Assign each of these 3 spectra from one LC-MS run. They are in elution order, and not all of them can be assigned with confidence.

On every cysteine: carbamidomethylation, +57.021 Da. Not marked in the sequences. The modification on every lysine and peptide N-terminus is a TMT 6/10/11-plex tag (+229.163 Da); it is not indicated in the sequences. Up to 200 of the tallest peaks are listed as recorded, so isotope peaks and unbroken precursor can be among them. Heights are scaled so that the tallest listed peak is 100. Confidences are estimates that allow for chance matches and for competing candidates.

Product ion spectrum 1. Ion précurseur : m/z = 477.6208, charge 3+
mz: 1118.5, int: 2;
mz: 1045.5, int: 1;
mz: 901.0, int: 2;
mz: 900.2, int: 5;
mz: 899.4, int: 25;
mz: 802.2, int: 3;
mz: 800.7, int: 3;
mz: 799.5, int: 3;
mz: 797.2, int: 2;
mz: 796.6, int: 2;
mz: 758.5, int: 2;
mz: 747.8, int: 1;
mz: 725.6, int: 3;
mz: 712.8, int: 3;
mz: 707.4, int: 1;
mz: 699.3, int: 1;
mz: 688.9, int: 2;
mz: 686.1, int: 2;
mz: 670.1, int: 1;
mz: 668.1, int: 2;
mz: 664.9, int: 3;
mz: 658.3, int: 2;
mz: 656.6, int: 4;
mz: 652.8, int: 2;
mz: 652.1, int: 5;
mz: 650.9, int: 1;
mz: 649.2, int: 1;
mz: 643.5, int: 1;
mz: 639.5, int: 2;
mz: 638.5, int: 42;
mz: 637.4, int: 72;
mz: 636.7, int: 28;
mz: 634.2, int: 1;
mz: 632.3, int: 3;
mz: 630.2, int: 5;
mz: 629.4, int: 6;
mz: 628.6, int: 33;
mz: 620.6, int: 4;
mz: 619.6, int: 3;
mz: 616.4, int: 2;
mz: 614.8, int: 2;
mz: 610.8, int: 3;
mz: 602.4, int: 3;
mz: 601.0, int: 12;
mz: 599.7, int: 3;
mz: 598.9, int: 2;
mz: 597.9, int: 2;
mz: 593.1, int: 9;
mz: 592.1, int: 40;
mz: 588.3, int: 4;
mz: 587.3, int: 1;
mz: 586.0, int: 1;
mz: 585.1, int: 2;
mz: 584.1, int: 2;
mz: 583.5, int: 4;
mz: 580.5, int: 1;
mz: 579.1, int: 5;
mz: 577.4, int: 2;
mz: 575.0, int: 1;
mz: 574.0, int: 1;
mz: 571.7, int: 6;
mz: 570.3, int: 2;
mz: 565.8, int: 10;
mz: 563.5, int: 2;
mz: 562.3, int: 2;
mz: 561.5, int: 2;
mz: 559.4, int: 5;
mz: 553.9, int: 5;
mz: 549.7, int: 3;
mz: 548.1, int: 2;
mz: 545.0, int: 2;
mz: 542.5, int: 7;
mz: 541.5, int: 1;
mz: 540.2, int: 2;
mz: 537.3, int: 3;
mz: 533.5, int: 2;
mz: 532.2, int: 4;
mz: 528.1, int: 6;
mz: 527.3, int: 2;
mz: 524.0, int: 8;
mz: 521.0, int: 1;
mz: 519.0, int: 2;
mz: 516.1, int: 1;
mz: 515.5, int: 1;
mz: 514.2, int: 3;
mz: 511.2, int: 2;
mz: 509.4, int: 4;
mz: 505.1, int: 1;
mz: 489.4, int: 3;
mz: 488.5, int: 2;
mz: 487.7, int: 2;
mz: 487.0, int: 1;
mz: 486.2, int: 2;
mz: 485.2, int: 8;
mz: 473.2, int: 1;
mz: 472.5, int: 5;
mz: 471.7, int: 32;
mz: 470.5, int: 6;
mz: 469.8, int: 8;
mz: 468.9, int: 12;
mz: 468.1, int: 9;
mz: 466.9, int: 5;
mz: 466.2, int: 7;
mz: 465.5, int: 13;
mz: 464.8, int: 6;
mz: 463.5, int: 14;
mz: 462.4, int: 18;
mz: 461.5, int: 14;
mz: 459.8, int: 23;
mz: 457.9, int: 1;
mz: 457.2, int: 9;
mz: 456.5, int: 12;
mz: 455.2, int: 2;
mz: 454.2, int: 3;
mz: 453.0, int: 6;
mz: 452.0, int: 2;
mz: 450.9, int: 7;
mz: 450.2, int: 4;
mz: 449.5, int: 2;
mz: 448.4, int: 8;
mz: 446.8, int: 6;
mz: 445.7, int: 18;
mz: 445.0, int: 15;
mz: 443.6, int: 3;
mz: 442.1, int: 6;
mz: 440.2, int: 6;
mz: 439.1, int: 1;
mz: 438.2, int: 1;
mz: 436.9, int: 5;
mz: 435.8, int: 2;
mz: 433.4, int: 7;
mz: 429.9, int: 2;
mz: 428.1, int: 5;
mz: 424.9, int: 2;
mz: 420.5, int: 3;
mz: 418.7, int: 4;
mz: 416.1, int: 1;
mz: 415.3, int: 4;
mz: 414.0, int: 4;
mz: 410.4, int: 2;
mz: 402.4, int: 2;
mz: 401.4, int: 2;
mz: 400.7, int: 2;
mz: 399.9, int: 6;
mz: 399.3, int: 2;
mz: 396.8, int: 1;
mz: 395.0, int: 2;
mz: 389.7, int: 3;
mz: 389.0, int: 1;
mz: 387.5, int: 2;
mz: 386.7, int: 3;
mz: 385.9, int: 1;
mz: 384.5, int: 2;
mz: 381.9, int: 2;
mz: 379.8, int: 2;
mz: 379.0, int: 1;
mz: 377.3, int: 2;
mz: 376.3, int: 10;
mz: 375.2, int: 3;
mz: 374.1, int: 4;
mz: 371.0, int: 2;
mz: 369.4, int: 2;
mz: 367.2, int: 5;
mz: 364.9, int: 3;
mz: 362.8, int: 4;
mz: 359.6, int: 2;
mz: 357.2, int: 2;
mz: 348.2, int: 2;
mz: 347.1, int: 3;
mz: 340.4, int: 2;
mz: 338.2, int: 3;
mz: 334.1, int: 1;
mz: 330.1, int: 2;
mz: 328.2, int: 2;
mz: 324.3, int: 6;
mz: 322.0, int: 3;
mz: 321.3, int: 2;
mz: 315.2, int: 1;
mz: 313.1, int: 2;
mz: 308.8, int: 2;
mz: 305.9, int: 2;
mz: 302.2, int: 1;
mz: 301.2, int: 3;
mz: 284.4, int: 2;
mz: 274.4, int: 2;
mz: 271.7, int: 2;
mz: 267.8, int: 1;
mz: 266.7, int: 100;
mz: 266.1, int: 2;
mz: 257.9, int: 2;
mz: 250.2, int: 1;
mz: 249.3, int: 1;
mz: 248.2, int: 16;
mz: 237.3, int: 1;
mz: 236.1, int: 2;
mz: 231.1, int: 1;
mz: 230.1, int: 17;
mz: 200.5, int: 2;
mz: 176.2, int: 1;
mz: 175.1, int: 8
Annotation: -
Possible sequences: unidentified

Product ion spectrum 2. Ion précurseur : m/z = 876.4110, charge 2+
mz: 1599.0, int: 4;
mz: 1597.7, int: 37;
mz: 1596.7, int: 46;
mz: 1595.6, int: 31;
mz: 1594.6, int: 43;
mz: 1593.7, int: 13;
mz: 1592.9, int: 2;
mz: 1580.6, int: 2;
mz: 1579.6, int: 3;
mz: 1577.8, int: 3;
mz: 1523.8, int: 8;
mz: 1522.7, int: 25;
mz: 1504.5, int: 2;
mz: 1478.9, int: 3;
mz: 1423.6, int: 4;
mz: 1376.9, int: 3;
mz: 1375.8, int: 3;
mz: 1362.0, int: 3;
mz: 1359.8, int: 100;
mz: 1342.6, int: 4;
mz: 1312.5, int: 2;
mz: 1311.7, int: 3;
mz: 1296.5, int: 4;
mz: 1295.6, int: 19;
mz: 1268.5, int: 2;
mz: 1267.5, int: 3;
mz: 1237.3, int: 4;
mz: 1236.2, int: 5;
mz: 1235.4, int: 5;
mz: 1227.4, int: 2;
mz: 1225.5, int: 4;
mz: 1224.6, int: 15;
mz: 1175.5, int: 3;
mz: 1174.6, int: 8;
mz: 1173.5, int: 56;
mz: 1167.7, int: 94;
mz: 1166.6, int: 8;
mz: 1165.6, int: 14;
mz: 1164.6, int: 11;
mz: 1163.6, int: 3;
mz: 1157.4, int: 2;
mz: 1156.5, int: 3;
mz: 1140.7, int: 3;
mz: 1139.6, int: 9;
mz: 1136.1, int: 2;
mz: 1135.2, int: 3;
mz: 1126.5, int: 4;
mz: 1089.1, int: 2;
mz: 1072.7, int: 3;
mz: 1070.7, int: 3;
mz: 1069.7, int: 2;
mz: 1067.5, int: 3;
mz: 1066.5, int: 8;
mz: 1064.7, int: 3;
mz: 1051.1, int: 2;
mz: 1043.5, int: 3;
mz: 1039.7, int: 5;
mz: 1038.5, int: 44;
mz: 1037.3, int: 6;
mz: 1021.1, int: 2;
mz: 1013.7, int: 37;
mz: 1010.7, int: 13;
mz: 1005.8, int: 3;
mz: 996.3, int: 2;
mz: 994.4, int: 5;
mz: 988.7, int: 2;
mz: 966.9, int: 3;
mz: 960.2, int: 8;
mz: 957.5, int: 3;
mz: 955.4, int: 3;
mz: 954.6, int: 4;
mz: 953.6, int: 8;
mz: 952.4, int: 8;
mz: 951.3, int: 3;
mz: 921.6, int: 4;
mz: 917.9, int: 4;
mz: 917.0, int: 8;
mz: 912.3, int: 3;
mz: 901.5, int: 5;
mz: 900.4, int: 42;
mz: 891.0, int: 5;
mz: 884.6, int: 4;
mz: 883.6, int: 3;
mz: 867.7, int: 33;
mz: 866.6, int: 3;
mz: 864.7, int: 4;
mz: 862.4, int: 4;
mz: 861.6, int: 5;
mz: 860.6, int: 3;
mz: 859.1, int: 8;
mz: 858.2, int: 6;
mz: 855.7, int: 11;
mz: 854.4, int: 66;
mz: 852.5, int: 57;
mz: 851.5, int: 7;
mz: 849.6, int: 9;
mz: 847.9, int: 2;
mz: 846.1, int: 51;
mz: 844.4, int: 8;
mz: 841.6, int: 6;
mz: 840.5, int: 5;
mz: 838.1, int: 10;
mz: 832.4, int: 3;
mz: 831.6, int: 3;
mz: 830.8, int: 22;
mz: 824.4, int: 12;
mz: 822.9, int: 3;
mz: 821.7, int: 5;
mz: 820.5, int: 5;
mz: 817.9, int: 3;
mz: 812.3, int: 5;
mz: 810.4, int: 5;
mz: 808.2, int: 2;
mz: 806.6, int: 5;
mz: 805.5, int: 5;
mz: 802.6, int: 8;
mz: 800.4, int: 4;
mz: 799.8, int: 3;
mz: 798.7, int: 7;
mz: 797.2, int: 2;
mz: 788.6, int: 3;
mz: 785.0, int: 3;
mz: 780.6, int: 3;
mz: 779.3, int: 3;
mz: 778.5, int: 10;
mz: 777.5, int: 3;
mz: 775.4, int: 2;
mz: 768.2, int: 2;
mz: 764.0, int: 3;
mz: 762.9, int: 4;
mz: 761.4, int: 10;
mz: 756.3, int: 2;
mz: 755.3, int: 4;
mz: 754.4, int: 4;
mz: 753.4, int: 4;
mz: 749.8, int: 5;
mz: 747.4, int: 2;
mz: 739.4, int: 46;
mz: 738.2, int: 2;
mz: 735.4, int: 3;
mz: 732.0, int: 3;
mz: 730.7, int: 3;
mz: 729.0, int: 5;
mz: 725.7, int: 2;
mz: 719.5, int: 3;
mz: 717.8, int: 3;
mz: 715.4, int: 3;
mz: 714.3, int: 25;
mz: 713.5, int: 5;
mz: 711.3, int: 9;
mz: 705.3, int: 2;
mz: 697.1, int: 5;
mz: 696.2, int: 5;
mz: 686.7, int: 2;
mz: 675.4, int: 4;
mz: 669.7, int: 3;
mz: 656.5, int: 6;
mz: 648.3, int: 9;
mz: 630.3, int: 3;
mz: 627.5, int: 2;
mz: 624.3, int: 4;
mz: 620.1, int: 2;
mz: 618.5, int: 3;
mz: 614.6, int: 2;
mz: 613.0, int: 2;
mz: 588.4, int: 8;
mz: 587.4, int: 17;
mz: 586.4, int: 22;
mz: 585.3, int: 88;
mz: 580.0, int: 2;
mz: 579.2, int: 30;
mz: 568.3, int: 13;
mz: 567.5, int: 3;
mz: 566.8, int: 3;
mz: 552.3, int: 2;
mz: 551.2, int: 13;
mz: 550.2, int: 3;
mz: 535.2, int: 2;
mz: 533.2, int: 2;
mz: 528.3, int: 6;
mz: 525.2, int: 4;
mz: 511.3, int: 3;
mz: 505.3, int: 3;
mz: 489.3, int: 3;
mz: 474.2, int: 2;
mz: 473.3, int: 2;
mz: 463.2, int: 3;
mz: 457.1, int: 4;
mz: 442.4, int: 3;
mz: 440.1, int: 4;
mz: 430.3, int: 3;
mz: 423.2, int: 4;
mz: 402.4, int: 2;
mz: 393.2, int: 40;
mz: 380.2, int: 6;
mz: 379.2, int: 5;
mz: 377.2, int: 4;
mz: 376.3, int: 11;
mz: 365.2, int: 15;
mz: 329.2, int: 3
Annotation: -
Possible sequences: none found

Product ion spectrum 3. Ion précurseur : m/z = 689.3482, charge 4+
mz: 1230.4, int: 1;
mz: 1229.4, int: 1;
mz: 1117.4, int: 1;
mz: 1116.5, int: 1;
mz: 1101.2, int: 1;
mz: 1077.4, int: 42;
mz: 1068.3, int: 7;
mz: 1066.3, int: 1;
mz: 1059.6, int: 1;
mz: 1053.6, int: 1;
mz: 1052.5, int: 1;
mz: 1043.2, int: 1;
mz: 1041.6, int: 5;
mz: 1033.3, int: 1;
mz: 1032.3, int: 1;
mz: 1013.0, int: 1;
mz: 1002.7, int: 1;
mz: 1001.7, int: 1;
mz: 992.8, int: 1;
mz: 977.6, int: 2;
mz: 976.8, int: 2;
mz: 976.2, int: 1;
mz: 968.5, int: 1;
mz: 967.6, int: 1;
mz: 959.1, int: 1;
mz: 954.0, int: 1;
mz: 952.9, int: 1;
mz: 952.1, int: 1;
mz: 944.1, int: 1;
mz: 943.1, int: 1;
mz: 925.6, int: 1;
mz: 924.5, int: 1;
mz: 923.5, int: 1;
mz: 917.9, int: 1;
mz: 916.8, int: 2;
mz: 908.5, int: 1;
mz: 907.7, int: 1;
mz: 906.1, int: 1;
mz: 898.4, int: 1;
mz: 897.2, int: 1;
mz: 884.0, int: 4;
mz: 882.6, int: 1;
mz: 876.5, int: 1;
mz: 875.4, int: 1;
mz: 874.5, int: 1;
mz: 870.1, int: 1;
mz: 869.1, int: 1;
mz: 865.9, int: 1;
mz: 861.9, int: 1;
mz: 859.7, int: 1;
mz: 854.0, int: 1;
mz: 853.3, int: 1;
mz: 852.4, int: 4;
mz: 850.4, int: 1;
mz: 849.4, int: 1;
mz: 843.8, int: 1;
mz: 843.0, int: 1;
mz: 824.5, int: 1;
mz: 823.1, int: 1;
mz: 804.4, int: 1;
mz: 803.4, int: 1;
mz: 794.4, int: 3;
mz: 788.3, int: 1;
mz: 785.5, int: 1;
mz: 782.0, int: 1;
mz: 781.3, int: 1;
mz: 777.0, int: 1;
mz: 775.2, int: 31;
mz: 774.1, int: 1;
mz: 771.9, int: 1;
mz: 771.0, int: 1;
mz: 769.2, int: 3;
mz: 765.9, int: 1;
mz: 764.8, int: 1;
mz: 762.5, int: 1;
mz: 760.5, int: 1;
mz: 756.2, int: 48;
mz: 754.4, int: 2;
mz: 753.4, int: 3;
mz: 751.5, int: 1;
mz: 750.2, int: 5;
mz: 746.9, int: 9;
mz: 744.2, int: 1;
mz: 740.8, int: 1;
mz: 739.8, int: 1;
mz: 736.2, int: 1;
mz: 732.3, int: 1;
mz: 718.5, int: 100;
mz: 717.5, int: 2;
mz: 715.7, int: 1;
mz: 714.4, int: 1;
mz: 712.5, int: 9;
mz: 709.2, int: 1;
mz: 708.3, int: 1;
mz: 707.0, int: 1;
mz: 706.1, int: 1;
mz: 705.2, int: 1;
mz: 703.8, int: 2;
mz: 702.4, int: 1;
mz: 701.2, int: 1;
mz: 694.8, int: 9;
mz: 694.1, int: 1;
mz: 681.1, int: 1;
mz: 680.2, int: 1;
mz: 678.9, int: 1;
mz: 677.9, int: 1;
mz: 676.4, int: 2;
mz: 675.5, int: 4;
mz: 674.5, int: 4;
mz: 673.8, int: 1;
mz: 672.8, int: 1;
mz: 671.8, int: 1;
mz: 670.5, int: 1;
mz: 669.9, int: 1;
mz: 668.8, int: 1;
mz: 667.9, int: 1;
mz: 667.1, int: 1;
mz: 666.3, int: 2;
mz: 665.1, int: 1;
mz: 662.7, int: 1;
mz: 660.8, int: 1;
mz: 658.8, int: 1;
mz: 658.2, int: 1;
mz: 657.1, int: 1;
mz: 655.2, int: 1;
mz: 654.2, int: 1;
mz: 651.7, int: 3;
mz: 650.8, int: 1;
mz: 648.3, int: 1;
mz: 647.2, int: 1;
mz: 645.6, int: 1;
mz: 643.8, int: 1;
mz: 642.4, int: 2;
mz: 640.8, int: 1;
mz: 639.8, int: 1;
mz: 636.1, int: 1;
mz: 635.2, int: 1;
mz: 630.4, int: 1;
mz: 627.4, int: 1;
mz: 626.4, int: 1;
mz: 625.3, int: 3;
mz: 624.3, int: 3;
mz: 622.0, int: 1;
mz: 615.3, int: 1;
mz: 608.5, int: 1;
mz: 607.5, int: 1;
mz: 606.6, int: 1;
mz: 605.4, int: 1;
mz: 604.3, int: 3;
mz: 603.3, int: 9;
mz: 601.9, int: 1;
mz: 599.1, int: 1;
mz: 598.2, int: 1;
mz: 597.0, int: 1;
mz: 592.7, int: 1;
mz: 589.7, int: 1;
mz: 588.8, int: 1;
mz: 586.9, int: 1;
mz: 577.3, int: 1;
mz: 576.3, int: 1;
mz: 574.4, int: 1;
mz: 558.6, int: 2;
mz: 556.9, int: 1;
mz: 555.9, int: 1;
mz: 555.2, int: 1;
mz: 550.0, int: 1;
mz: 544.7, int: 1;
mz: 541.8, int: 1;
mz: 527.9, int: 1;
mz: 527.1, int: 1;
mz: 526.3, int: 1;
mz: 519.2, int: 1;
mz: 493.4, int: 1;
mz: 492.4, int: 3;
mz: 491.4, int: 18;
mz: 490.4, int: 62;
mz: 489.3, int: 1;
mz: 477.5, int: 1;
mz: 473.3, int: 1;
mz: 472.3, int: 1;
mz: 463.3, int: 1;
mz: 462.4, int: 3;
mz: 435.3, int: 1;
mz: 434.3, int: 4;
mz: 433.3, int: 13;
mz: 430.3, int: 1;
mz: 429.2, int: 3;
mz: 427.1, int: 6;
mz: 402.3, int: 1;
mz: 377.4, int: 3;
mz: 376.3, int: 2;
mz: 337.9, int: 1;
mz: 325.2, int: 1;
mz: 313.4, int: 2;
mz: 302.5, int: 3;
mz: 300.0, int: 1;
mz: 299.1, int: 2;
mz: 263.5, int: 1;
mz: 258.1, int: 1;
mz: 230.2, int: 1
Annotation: -
Possible sequences: unknown

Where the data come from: organism=Homo sapiens. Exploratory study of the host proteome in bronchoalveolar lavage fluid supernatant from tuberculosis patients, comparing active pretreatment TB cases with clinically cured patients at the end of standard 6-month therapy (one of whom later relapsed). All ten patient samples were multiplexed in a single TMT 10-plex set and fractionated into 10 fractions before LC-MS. The proteins underwent trypsin digestion. MS instrument: Orbitrap Fusion Lumos | fragmentation: CID. Fragment tolerance: 0.5 m/z.